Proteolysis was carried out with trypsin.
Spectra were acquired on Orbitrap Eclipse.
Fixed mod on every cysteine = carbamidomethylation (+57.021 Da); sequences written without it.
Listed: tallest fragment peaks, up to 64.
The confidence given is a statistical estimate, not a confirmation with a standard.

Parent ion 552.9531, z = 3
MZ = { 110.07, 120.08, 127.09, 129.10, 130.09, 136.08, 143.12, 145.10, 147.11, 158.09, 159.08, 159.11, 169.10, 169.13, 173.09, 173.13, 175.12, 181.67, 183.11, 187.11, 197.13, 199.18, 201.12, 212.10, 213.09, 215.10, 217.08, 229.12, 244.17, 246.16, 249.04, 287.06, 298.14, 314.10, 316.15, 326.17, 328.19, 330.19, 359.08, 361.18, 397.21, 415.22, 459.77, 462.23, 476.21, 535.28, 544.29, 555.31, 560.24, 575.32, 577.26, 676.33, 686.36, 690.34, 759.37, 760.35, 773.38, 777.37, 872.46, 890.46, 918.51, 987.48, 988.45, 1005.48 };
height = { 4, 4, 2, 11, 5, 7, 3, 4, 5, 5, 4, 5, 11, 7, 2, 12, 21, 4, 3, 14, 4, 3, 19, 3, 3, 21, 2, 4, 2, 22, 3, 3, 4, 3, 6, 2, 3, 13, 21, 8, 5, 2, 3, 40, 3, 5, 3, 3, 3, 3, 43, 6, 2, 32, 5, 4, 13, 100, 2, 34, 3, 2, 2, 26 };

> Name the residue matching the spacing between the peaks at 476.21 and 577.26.
Observed 101.05, residue mass 101.05, matched to threonine (T).

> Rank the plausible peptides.
IDTKPDLTPVTDADR - 99%

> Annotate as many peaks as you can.
y5 = 577.26; y1 = 175.12; a2 = 201.12; y7 = 773.38; y3 = 361.18; int VTD = 316.15; y6 = 676.33; y1-NH3 = 158.09; int VTD-H2O = 298.14; y4 = 476.21; y5-NH3 = 560.24; b5 = 555.31; int PDL = 326.17
Likely interfering peptide: VDISLDSEAR, 2+, precursor 552.78. Ions: b2 = 215.10; y2 = 246.16; b3 = 328.19; b4 = 415.22; y4 = 462.23; y6 = 690.34; y7 = 777.37; y8 = 890.46; y9 = 1005.48